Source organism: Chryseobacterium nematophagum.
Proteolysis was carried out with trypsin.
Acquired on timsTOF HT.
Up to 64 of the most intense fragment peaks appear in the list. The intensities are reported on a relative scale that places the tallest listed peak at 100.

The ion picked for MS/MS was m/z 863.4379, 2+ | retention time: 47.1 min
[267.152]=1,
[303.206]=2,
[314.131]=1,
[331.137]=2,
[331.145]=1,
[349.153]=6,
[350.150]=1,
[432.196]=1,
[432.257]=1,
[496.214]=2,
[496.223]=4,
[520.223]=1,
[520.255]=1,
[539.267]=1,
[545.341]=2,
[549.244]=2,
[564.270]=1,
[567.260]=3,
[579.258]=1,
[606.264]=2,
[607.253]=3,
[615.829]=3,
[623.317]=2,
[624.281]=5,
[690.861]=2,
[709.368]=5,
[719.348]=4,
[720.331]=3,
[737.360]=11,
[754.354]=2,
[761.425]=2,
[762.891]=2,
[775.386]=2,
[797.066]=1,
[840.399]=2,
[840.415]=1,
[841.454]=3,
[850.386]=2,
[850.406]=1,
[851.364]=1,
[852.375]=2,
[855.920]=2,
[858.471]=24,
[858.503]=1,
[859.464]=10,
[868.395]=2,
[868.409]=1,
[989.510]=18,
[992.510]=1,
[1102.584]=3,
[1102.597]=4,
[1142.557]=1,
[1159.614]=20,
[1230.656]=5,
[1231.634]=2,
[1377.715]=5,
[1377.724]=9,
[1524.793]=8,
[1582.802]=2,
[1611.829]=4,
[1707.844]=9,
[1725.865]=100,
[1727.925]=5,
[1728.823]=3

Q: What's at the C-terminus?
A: It is arginine (R).

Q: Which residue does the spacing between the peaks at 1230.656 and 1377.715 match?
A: The spacing of 147.059 matches phenylalanine (F), whose residue mass is 147.068.

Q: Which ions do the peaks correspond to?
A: b3-H2O = 331.137 | b3 = 349.153 | y3 = 432.257 | b4 = 496.223 | a5 = 539.267 | y4 = 545.341 | b5-H2O = 549.244 | b5 = 567.260 | b6-H2O = 606.264 | b6-NH3 = 607.253 | y11^2 = 615.829 | b6 = 624.281 | a7 = 709.368 | b7-H2O = 719.348 | b7-NH3 = 720.331 | b7 = 737.360 | y6 = 761.425 | y13^2 = 762.891 | a8 = 840.415 | y7-NH3 = 841.454 | b8-H2O = 850.386 | b8-NH3 = 851.364 | y7 = 858.471 | b8 = 868.395 | y8 = 989.510 | y9 = 1102.597 | y10 = 1159.614 | y11 = 1230.656 | y12 = 1377.715 | y13 = 1524.793 | y14 = 1611.829 | prec = 1725.865

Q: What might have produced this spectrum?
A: NSFFAGLMPSEIEKR (0.99)